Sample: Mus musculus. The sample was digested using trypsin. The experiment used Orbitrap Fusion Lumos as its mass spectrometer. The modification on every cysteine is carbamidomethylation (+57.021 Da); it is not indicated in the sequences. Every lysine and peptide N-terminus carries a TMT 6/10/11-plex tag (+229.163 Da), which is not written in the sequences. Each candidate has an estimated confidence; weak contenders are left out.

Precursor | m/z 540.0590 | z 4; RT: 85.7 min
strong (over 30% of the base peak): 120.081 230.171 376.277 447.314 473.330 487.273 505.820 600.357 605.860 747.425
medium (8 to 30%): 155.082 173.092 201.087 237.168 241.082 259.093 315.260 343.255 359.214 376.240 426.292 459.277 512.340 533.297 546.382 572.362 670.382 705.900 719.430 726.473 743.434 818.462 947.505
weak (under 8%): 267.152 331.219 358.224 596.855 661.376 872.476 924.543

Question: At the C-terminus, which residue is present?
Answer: Residue: lysine (K).

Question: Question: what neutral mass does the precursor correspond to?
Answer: 2156.207 Da, i.e. (m/z − 1.00728) × 4.

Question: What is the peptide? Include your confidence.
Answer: EQLFAEEAGARPGVPK, 99%

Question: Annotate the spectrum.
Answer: b3 600.357, b2 487.273, imm F 120.081, y2 473.330, intact tag 230.171, b4 747.425, y1 376.277, y10 2+ 605.860, y8 2+ 505.820, a3 572.362, y5 726.473, b5 818.462, b1 359.214, y12 2+ 705.900, y11 2+ 670.382, y2 2+ 237.168, internal AE 201.087, a4 719.430, a2 459.277, internal AE-CO 173.092, b6 947.505, internal EE 259.093, internal EE-H2O 241.082, internal PG 155.082, y10-H2O 2+ 596.855, y11-H2O 2+ 661.376, a1 331.219

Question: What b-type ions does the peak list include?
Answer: b1, b2, b3, b4, b5 and b6.